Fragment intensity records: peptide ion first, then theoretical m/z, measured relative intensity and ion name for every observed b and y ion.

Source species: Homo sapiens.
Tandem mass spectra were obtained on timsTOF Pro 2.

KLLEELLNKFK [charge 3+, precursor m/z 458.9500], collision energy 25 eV
294.181 54 y2+
325.205 54 y5++
446.269 80 y7++
536.319 100 y4+
567.332 42 y9++
613.356 46 b5+
614.869 94 b10++
623.874 68 y10++
649.403 82 y5+
726.440 46 b6+
762.487 35 y6+
891.530 75 y7+
1020.572 98 y8+
1133.656 33 y9+

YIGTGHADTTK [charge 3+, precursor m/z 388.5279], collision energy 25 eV
248.160 78 y2+
349.208 65 y3+
365.180 52 y7++
415.704 24 y8++
435.224 52 b4+
444.215 100 y9++
464.235 52 y4+
535.272 77 y5+
672.331 69 y6+
729.353 52 y7+
830.400 19 y8+
887.422 68 y9+

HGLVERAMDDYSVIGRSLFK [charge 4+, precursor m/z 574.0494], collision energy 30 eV
294.181 18 y2+
407.240 35 b4+
407.265 8 y3+
460.290 26 y8++
494.297 42 y4+
505.248 100 b9++
562.761 66 b10++
585.338 39 y10++
642.851 24 y11++
644.293 10 b11++
687.809 31 b12++
692.384 44 b6+
700.364 49 y12++
707.420 47 y6+
801.403 26 y14++
820.504 50 y7+
919.572 16 y8+
1000.505 26 b18++
1006.604 13 y9+

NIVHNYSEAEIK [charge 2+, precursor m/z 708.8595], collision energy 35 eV
260.197 53 y2+
464.262 67 b4+
578.305 65 b5+
589.319 12 y5+
676.351 85 y6+
741.368 40 b6+
839.415 88 y7+
953.457 45 y8+
957.442 57 b8+
1028.480 100 b9+
1090.516 46 y9+
1157.522 93 b10+
1189.585 65 y10+
1270.606 76 b11+

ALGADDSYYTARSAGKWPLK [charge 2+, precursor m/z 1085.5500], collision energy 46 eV
357.250 100 y3+
543.241 72 b6+
543.329 47 y4+
728.445 53 y6+
1627.771 8 b16+

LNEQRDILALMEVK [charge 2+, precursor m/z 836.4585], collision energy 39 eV
506.264 72 y4+
619.348 73 y5+
756.363 100 b6+
982.532 59 b8+
1053.569 53 b9+
1166.653 63 b10+
1297.693 37 b11+
1426.736 8 b12+

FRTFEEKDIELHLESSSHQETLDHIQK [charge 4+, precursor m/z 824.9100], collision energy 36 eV
556.291 55 y9++
648.317 69 b10++
668.336 72 y11++
753.425 60 y6+
755.368 13 y13++
773.388 100 b12++
829.930 65 b13++
854.473 41 y7+
983.516 45 y8+
1111.574 29 y9+

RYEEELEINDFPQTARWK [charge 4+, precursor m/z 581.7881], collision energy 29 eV
320.172 34 b2+
333.192 27 y2+
354.153 27 b5++
410.695 32 b6++
443.748 43 y7++
449.214 20 b3+
475.217 39 b7++
517.283 41 y8++
560.330 21 y4+
574.796 15 y9++
578.257 25 b4+
631.817 56 y10++
661.378 24 y5+
688.359 41 y11++
707.299 100 b5+
752.881 29 y12++
789.437 23 y6+
809.423 37 y13++
820.384 33 b6+
886.489 49 y7+
949.426 29 b7+
1033.558 23 y8+
1062.510 15 b8+
1148.585 19 y9+

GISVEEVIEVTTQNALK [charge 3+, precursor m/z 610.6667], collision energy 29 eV
486.256 35 b5+
573.336 43 y5+
615.298 77 b6+
674.383 59 y6+
714.367 58 b7+
737.393 85 y13++
775.431 100 y7+
827.451 45 b8+
874.499 63 y8+
956.494 65 b9+
1003.542 77 y9+
1055.562 50 b10+